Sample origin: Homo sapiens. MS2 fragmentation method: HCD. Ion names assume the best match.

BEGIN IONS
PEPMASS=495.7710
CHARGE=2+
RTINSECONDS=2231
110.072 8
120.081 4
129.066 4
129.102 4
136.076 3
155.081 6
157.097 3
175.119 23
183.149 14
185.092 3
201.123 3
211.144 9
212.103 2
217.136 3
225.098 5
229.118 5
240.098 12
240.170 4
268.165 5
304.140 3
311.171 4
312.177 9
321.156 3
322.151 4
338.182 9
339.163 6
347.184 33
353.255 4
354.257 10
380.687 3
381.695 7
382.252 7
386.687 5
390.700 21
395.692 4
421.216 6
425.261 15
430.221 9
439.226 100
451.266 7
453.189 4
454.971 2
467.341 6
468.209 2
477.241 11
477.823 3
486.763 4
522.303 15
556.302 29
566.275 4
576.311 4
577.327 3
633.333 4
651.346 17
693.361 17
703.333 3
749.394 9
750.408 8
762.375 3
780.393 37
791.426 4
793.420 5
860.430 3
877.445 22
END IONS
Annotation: {"175.119": "y1", "312.177": "y2", "425.261": "y3", "556.302": "y4", "693.361": "y5", "347.184": "y5^2", "780.393": "y6", "390.700": "y6^2", "877.445": "y7", "439.226": "y7^2", "211.144": "b2", "566.275": "b5", "762.375": "y6-H2O", "381.695": "y6-H2O^2", "430.221": "y7-H2O^2", "183.149": "a2", "486.763": "prec-H2O^2", "157.097": "int(PS-CO)", "185.092": "int(PS)", "225.098": "int(SH)", "304.140": "int(PSH-H2O)", "322.151": "int(PSH)", "453.189": "int(PSHM)", "703.333": "int(PSHMIH)", "110.072": "Imm-H"}
Candidate: IPSHMIHR (very strong)
Modified residues: none
Monoisotopic mass: 989.5229 Da
Error: +4.6 ppm
Bonds covered: 7 of 7
Protein: Dual specificity protein kinase CLK3 (CLK3, P49761)
Taxon: Homo sapiens
Order not fixed by the main ion series: none